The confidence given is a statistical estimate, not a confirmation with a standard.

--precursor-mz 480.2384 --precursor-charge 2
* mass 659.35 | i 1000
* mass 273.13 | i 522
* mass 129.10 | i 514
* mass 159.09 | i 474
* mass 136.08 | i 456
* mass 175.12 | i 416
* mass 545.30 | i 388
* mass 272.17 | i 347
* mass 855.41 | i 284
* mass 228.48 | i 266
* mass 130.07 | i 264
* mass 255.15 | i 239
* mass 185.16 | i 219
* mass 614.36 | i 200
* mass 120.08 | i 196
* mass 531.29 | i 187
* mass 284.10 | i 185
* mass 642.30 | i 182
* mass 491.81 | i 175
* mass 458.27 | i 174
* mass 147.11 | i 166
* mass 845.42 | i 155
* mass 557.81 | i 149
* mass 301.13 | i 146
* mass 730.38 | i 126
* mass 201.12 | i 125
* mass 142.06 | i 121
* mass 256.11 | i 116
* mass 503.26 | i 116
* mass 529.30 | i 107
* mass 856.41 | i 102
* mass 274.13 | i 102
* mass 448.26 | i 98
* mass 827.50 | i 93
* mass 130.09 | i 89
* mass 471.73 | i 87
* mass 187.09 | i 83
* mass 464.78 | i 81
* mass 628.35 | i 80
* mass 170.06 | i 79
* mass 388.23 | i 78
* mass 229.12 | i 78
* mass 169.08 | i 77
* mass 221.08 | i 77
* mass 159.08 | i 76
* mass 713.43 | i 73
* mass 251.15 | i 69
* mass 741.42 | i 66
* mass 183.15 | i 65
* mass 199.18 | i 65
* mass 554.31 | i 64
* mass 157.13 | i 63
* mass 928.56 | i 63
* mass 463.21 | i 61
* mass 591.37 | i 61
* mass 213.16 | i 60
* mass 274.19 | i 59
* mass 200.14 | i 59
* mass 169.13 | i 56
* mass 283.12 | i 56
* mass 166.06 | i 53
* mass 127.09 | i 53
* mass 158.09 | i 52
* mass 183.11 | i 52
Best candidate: NWNSSVPR
How sure: almost certain, 99%
Lower-ranked matches: -
PTMs: none
Formula: C41H62N14O13
Monoisotopic mass: 958.4621 Da
Cleavages seen: 5 of 7
Species: Homo sapiens
Precursor neutral mass: 958.462 Da
What each peak is:
* mass 659.35 | i 1000 | annotation y_6
* mass 273.13 | i 522 | annotation a_2
* mass 129.10 | i 514 | annotation ?
* mass 159.09 | i 474 | annotation immonium W
* mass 136.08 | i 456 | annotation ?
* mass 175.12 | i 416 | annotation y_1
* mass 545.30 | i 388 | annotation y_5
* mass 272.17 | i 347 | annotation y_2
* mass 855.41 | i 284 | annotation ?
* mass 228.48 | i 266 | annotation ?
* mass 130.07 | i 264 | annotation ?
* mass 255.15 | i 239 | annotation y_2-NH3
* mass 185.16 | i 219 | annotation ?
* mass 614.36 | i 200 | annotation ?
* mass 120.08 | i 196 | annotation ?
* mass 531.29 | i 187 | annotation ?
* mass 284.10 | i 185 | annotation b_2-NH3
* mass 642.30 | i 182 | annotation ?
* mass 491.81 | i 175 | annotation ?
* mass 458.27 | i 174 | annotation y_4
* mass 147.11 | i 166 | annotation ?
* mass 845.42 | i 155 | annotation ?
* mass 557.81 | i 149 | annotation ?
* mass 301.13 | i 146 | annotation b_2
* mass 730.38 | i 126 | annotation ?
* mass 201.12 | i 125 | annotation ?
* mass 142.06 | i 121 | annotation ?
* mass 256.11 | i 116 | annotation ?
* mass 503.26 | i 116 | annotation ?
* mass 529.30 | i 107 | annotation ?
* mass 856.41 | i 102 | annotation ?
* mass 274.13 | i 102 | annotation ?
* mass 448.26 | i 98 | annotation ?
* mass 827.50 | i 93 | annotation ?
* mass 130.09 | i 89 | annotation ?
* mass 471.73 | i 87 | annotation precursor-NH3^2+
* mass 187.09 | i 83 | annotation ?
* mass 464.78 | i 81 | annotation ?
* mass 628.35 | i 80 | annotation ?
* mass 170.06 | i 79 | annotation ?
* mass 388.23 | i 78 | annotation ?
* mass 229.12 | i 78 | annotation ?
* mass 169.08 | i 77 | annotation ?
* mass 221.08 | i 77 | annotation ?
* mass 159.08 | i 76 | annotation ?
* mass 713.43 | i 73 | annotation ?
* mass 251.15 | i 69 | annotation ?
* mass 741.42 | i 66 | annotation ?
* mass 183.15 | i 65 | annotation ?
* mass 199.18 | i 65 | annotation ?
* mass 554.31 | i 64 | annotation ?
* mass 157.13 | i 63 | annotation ?
* mass 928.56 | i 63 | annotation ?
* mass 463.21 | i 61 | annotation ?
* mass 591.37 | i 61 | annotation ?
* mass 213.16 | i 60 | annotation ?
* mass 274.19 | i 59 | annotation ?
* mass 200.14 | i 59 | annotation ?
* mass 169.13 | i 56 | annotation ?
* mass 283.12 | i 56 | annotation b_2-H2O
* mass 166.06 | i 53 | annotation ?
* mass 127.09 | i 53 | annotation ?
* mass 158.09 | i 52 | annotation y_1-NH3
* mass 183.11 | i 52 | annotation ?

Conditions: The sample comes from Homo sapiens. Nuclear extracts (5 mg) immunoprecipitated with mNeonGreen-Trap magnetic agarose beads, on-bead trypsin/LysC digestion, C18 StageTip desalting; label-free nanoLC-MS/MS on Orbitrap Exploris 480. Experimental condition: strain: HEK-293T; material: nuclear extract; extract: mNeonGreen-Trap immunoprecipitation. Protein digestion was performed with trypsin. The mass spectrometer used was Orbitrap Exploris 480, with HCD as the fragmentation method.